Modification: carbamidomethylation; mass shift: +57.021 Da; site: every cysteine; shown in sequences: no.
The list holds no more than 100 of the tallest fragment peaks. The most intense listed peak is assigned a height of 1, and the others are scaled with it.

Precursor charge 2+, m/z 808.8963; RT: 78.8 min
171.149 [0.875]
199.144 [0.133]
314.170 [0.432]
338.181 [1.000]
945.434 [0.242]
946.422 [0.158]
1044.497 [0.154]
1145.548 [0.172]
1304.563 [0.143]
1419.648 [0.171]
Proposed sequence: VVDASTVSYLEDYR
Chance of being right: 0.90
Theoretical neutral mass: 1615.7730 Da | Explained intensity: 86% | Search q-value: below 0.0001 | Precursor neutral mass: 1615.778 Da | Order not shown by the fragments: A4-S5, S8-D12, Y13-R14
Fragment matches: 338.18 y2, 945.43 y7, 1044.50 y8, 1145.55 y9, 199.14 b2, 314.17 b3, 171.15 a2

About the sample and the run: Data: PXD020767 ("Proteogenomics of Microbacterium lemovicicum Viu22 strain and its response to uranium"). The sample comes from Microbacterium sp. LEw-1055. Experimental condition: strain: Viu22. Protease for the digest: trypsin. Analysis was carried out on Q Exactive HF.